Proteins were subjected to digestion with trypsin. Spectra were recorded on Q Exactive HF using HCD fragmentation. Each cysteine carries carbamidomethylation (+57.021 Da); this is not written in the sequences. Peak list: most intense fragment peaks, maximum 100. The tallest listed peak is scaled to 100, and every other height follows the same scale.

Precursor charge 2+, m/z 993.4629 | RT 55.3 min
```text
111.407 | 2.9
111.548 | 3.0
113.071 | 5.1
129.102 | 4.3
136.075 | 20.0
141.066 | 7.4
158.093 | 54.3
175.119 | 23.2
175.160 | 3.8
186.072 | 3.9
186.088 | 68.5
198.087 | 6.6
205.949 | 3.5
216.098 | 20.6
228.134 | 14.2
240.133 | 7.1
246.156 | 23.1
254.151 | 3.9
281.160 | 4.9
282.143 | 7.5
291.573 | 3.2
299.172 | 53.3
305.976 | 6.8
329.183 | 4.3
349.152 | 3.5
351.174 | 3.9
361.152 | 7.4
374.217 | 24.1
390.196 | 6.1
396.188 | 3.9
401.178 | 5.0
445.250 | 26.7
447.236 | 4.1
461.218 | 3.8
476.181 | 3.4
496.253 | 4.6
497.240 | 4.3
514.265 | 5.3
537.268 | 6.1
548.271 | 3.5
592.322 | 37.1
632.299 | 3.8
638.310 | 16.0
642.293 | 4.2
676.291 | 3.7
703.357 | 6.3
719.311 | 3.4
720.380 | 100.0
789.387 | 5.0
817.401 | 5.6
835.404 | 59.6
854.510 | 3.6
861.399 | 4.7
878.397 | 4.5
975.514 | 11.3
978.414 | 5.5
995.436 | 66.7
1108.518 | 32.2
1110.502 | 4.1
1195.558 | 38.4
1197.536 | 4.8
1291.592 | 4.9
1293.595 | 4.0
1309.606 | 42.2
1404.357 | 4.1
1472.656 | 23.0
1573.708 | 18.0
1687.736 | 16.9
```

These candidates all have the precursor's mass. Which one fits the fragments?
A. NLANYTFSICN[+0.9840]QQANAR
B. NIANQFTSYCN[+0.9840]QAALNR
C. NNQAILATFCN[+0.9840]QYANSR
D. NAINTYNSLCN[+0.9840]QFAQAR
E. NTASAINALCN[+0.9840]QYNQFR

Select D (NAINTYNSLCN[+0.9840]QFAQAR). Matched b and y fragment ions: 7 for A, 8 for B, 2 for C, 18 for D and 2 for E.

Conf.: 99%
Peak labels: 720.380 [y6] | 186.088 [b2] | 995.436 [y8] | 835.404 [y7] | 158.093 [a2] | 299.172 [b3] | 1309.606 [y11] | 1195.558 [y10] | 592.322 [y5] | 1108.518 [y9] | 445.250 [y4] | 374.217 [y3] | 175.119 [y1] | 246.156 [y2] | 1472.656 [y12] | 216.098 [internal-NT] | 136.075 [imm Y] | 1573.708 [y13] | 1687.736 [y14] | 228.134 [internal-IN] | 282.143 [b3-NH3] | 361.152 [internal-SLC] | 198.087 [internal-NT-H2O] | 703.357 [y6-NH3] | 978.414 [y8-NH3] | 514.265 [b5] | 1291.592 [y11-H2O] | 281.160 [b3-H2O] | 496.253 [b5-H2O] | 878.397 [b8] | 497.240 [b5-NH3] | 329.183 [internal-INT] | 396.188 [b4-NH3] | 476.181 [internal-SLCN[+0.9840]]